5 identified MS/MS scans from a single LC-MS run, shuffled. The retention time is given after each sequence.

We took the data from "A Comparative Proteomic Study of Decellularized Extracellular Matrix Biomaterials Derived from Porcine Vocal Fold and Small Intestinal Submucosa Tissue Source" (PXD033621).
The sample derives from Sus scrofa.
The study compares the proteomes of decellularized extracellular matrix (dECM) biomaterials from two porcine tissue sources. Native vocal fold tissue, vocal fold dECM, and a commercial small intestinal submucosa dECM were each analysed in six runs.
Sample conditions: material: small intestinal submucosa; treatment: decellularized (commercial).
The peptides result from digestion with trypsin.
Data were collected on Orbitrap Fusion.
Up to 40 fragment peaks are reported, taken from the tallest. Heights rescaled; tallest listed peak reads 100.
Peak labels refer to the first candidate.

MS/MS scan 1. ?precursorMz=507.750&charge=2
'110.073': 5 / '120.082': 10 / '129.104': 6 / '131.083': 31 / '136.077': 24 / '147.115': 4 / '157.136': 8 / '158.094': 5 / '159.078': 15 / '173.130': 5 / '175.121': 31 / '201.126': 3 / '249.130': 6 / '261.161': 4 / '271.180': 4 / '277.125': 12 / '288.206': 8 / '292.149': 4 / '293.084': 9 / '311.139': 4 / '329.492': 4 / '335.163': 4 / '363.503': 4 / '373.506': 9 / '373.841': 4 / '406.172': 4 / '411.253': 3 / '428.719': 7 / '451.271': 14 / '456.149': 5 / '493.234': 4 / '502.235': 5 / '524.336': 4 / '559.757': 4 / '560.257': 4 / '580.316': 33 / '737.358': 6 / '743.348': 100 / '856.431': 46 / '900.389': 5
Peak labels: 743.35 y5, 856.43 y6, 580.32 y4, 175.12 y1, 131.08 a2, 136.08 imm Y, 159.08 b2, 451.27 y3, 277.13 IM[Dioxidation] internal, 293.08 M[Dioxidation]E internal, 288.21 y2, 428.72 y6²⁺, 249.13 IM[Dioxidation]-CO internal, 456.15 M[Dioxidation]EY internal, 158.09 y1-NH3, 406.17 IM[Dioxidation]E internal, 271.18 y2-NH3
Candidate peptides:
#1 SAIM[Dioxidation]EYLR	0.90
tR = 56.2 min

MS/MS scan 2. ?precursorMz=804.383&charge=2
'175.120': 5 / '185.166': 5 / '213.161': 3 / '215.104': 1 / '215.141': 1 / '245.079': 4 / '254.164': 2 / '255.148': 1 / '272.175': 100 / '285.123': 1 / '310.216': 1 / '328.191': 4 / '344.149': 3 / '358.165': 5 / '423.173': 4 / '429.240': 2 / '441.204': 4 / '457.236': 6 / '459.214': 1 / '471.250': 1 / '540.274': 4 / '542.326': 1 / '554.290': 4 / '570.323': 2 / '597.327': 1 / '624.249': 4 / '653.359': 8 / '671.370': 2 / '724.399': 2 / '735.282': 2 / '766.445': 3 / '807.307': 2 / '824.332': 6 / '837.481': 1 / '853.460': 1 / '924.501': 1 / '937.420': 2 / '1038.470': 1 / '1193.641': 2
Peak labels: 272.18 y2, 653.36 b6-H2O, 457.24 b4, 824.33 y7, 185.17 a2, 358.17 DEL internal, 175.12 y1, 328.19 b3, 245.08 DE internal, 624.25 y5, 423.17 y3, 344.15 VDE internal, 766.45 b7-H2O, 213.16 b2, 429.24 a4, 807.31 y7-NH3, 671.37 b6, 937.42 y8, 735.28 y6-H2O, 254.16 y2-H2O, 570.32 b5, 459.21 DELT internal, 542.33 a5, 1038.47 y9, 837.48 b8-H2O, 255.15 y2-NH3, 215.14 LT internal, 215.10 VD internal
Candidate peptides:
#1 IVDELTIAESNC[Trioxidation]PR	0.90
tR = 73.3 min

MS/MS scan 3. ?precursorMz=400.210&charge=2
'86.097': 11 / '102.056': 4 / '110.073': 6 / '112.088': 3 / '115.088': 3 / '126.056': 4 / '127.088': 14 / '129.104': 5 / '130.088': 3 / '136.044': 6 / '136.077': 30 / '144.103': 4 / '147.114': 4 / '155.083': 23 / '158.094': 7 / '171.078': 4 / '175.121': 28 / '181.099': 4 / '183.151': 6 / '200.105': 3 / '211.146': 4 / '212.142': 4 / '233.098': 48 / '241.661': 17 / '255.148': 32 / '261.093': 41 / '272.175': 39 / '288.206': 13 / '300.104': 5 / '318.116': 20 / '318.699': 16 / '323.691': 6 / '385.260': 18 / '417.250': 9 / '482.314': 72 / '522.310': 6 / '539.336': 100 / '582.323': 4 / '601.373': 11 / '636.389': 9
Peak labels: 539.34 y5, 482.31 y4, 233.10 a2, 261.09 b2, 272.18 y2, 255.15 y2-NH3, 175.12 y1, 155.08 PG internal, 318.12 b3, 385.26 y3, 241.66 y4²⁺, 318.70 y6²⁺, 127.09 PG-CO internal, 86.10 imm L/I, 636.39 y6, 158.09 y1-NH3, 136.04 a1, 183.15 PL-CO internal, 522.31 y5-NH3, 300.10 b3-H2O, 211.15 PL internal, 112.09 imm R-NH3
Candidate peptides:
#1 M[Dioxidation]PGPLPR	0.90
tR = 36.1 min

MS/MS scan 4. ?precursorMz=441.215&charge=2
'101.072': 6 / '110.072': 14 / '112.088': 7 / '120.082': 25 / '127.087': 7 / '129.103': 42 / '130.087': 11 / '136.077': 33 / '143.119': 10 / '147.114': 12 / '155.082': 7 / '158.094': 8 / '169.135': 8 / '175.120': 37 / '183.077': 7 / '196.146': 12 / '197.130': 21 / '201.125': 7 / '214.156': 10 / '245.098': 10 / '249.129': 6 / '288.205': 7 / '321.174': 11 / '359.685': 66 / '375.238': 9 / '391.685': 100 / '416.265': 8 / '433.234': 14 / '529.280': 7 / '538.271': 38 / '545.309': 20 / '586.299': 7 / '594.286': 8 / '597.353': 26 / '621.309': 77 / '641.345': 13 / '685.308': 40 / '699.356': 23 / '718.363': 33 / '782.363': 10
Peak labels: 391.69 y6²⁺, 621.31 y5-CH4SO, 359.69 y6-CH4SO²⁺, 685.31 y5, 538.27 y4, 175.12 y1, 718.36 y6-CH4SO, 197.13 b2, 782.36 y6, 375.24 y3, 158.09 y1-NH3, 169.14 a2, 288.21 y2, 112.09 imm R-NH3
Candidate peptides:
#1 VPM[Oxidation]M[Dioxidation]SLR	0.90
tR = 31.7 min

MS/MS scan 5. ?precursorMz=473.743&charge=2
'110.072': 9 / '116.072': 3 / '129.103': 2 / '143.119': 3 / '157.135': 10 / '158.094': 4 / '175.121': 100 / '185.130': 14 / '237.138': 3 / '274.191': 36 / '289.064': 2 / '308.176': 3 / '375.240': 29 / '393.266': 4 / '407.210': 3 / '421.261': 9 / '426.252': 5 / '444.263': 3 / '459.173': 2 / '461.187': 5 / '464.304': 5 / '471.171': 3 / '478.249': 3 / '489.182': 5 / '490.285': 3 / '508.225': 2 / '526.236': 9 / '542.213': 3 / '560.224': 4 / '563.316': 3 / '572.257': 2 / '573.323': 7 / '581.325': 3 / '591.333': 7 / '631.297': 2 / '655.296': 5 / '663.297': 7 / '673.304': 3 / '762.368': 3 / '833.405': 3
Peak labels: 175.12 y1, 274.19 y2, 375.24 y3, 185.13 b2, 157.14 a2, 526.24 y4, 110.07 imm H, 421.26 b4, 663.30 y5, 655.30 b6-H2O, 489.18 VHC[Trioxidation]T internal, 393.27 a4, 158.09 y1-NH3, 762.37 y6, 673.30 b6, 833.41 y7, 308.18 AVH internal, 237.14 VH internal, 289.06 HC[Trioxidation] internal, 572.26 b5, 508.23 y4-H2O, 459.17 AVHC[Trioxidation] internal
Candidate peptides:
#1 IAVHC[Trioxidation]TVR	0.90
tR = 29.9 min